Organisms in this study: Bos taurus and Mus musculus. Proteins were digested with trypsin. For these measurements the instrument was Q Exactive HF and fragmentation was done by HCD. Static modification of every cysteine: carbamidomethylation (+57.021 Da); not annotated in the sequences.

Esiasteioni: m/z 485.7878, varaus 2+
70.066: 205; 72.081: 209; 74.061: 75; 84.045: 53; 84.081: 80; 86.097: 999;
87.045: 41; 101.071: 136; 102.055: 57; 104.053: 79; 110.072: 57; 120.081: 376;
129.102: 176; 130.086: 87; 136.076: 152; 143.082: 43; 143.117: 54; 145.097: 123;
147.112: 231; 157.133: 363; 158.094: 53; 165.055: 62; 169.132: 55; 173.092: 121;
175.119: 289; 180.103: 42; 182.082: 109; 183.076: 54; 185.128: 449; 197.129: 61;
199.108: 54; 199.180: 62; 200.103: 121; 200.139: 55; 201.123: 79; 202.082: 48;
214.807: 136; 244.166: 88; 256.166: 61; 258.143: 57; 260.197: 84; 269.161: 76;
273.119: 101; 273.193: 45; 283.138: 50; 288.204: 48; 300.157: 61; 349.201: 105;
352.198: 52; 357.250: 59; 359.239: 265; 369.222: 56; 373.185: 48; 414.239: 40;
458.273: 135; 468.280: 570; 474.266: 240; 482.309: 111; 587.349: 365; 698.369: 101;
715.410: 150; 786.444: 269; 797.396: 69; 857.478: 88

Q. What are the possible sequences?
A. LAAQLDALR (prob. 99%)

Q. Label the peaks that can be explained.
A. 175.119 (y1), 288.204 (y2), 359.239 (y3), 474.266 (y4), 587.349 (y5), 715.410 (y6), 786.444 (y7), 857.478 (y8), 185.128 (b2), 256.166 (b3), 158.094 (y1-NH3), 349.201 (y6-H2O++), 157.133 (a2), 143.082 (internal AA), 200.103 (internal AQ), 300.157 (internal LDA), 84.045 (imm. Q-NH3), 86.097 (imm. L/I), 101.071 (imm. Q)